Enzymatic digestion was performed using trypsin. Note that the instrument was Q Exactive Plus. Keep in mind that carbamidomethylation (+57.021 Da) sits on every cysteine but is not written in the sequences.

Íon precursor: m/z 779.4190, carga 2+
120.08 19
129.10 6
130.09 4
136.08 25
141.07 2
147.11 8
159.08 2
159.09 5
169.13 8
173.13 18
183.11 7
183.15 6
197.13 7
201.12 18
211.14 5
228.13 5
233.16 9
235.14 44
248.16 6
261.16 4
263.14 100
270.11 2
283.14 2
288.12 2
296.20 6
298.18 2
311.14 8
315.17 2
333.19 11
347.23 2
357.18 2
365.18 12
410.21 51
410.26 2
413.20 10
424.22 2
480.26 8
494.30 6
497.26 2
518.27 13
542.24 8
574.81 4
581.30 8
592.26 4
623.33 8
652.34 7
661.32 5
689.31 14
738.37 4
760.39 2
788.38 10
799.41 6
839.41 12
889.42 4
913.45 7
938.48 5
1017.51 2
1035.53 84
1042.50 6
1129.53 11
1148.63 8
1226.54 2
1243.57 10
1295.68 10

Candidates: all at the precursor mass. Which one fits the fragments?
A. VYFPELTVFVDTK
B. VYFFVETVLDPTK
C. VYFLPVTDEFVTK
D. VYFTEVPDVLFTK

C

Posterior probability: 0.90
Fragment assignments:
mz,ion
120.08,immonium F
129.10,y1-H2O
130.09,y1-NH3
136.08,immonium Y
147.11,y1
169.13,internal-PV-CO
173.13,internal-VT-CO
183.11,internal-VT-H2O
183.15,internal-LP-CO
197.13,internal-PV
201.12,internal-VT
211.14,internal-LP
233.16,internal-FL-CO
235.14,a2
248.16,y2
261.16,internal-FL
263.14,b2
283.14,internal-YF-CO
298.18,internal-PVT
311.14,internal-YF
347.23,y3
410.21,b3
413.20,internal-PVTD
424.22,internal-YFL
494.30,y4
518.27,y9++
542.24,internal-PVTDE
574.81,y10++
623.33,y5
689.31,internal-PVTDEF
738.37,y6
839.41,y7
938.48,y8
1017.51,y9-H2O
1035.53,y9
1148.63,y10
1295.68,y11